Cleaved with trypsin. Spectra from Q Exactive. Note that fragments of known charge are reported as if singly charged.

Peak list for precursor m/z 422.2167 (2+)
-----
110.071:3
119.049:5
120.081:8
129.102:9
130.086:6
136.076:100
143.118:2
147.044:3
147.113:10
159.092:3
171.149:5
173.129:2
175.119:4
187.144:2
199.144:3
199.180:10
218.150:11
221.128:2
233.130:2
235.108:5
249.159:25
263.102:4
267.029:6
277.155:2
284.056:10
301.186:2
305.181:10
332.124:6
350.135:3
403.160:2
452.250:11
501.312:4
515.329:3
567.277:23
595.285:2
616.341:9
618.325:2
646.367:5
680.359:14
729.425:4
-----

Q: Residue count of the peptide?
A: The peptide has 7 residues.

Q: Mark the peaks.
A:
147.11,y1
218.15,y2
305.18,y3
452.25,y4
567.28,y5
680.36,y6
277.16,b2
129.10,y1-H2O
130.09,y1-NH3
249.16,a2
235.11,int FS
263.10,int DF
332.12,int DFS-H2O
350.14,int DFS
120.08,imm F
136.08,imm Y

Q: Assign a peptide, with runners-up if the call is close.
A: YLDFSAK (99%)

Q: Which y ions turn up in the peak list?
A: y1, y2, y3, y4, y5 and y6.

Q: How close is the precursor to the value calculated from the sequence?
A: Error in ppm: +1.7 (calculated m/z 422.2160).